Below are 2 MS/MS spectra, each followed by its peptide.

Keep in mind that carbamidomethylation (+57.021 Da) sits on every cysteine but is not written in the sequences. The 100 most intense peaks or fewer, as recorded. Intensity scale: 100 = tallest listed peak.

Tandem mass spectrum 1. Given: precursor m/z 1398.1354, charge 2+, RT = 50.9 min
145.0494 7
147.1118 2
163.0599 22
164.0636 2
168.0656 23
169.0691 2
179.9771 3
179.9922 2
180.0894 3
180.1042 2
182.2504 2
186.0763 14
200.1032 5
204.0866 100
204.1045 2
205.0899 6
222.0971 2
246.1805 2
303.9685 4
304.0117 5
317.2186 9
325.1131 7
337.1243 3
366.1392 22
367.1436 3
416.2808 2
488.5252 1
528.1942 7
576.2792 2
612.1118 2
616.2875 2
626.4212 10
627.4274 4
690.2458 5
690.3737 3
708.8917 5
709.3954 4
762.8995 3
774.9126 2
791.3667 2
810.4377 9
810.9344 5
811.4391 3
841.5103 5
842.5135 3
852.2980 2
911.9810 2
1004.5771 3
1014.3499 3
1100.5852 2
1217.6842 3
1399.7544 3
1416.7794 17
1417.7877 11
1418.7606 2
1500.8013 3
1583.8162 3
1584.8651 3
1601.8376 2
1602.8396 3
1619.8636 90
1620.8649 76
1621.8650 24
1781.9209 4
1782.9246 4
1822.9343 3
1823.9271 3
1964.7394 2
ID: AQVN[+1378.4757]YSQPLVAVK
Estimated probability: 90%
Modified residues: an N-glycan of composition HexNAc2Hex6 on N4; Formula: C116H191N19O59; Theoretical neutral mass: 2794.2530 Da; Share of listed intensity explained: 81%
Fragment matches: oxonium HexNAc = 204.09, Y1+ = 1619.86, Y1+ iso1 = 1620.86, Y1+ iso2 = 1621.87, oxonium HexNAc-2H2O = 168.07, oxonium HexHexNAc = 366.14, Y0+ = 1416.78, oxonium HexNAc-H2O = 186.08, Y0+ iso1 = 1417.79, y6+ = 626.42, y3+ = 317.22, Y1++ = 810.44, oxonium Hex2HexNAc = 528.19, oxonium HexNAc iso1 = 205.09, y8+ = 841.51, Y0++ = 708.89, Y1++ iso1 = 810.93, b2+ = 200.10, Y0++ iso1 = 709.40, y6+ iso1 = 627.43, Y2+ = 1822.93, Y1++ iso2 = 811.44, y9+ = 1004.58, y8+ iso1 = 842.51, Y2+ iso1 = 1823.93, y11+ = 1217.68, oxonium HexHexNAc iso1 = 367.14, b5+ = 576.28, y1+ = 147.11, b7+ = 791.37, b10+ = 1100.59, Y2++ = 911.98, y2+ = 246.18, y4+ = 416.28, oxonium HexNAc-2H2O iso1 = 169.07

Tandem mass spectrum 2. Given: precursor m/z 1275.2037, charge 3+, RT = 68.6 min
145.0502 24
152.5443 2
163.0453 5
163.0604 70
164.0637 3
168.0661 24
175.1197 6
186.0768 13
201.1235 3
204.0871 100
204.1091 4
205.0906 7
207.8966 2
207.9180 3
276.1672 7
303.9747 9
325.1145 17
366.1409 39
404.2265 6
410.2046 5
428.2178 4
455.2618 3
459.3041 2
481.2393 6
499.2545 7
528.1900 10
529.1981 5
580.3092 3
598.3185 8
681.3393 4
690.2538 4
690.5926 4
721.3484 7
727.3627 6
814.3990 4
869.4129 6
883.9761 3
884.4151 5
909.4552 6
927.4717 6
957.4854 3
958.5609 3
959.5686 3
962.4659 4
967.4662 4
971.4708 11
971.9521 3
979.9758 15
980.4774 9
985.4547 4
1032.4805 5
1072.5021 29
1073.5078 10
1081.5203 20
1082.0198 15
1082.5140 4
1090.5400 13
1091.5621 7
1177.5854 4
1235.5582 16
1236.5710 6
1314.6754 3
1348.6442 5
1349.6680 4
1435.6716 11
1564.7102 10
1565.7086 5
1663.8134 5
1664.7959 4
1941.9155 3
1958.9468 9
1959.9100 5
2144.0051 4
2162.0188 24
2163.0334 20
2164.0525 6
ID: EVAQAVESLYSTYN[+1864.6342]QTR
Estimated probability: 90%
Modified residues: an N-glycan of composition HexNAc2Hex9 on N14; Formula: C154H247N25O86; Theoretical neutral mass: 3822.5723 Da; Share of listed intensity explained: 57%
Fragment matches: oxonium HexNAc = 204.09, oxonium HexHexNAc = 366.14, oxonium HexNAc-2H2O = 168.07, Y1+ = 2162.02, Y1+ iso1 = 2163.03, Y1++ = 1081.52, Y1++ iso1 = 1082.02, Y0++ = 979.98, oxonium HexNAc-H2O = 186.08, b10+ = 1090.54, oxonium Hex2HexNAc = 528.19, Y0++ iso1 = 980.48, Y0+ = 1958.95, b6+ = 598.32, y2+ = 276.17, b5+ = 499.25, Y1+++ = 721.35, oxonium HexNAc iso1 = 205.09, b9+ = 927.47, b7+ = 727.36, b9-H2O+ = 909.46, y1+ = 175.12, Y1+ iso2 = 2164.05, b5-H2O+ = 481.24, y7+ = 869.41, y3+ = 404.23, b4-H2O+ = 410.20, y8+ = 1032.48, oxonium Hex2HexNAc iso1 = 529.20, b11+ = 1177.59, b4+ = 428.22, y5+ = 681.34, Y1++ iso2 = 1082.51, b8+ = 814.40, a2+ = 201.12, b6-H2O+ = 580.31

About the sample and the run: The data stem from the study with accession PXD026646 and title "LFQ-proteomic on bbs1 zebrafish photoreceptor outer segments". The sample is from Danio rerio. Study of the role of Bbs1/BBSome in zebrafish photoreceptor outer segment protein composition. Outer segments were mechanically isolated and sucrose-gradient enriched from adult (5 month) zygotic bbs1 mutants and wild-type sibling controls (4 pooled samples each) and analysed by label-free quantitative proteomics. Outer segments isolated from dissected retinae, sucrose gradient enrichment, iST kit digestion (trypsin), iRT spike-in; nanoLC C18 (M-Class) on Q Exactive HF-X, DDA top20 HCD, label-free quantification. The protease here was trypsin. Fragmentation by HCD.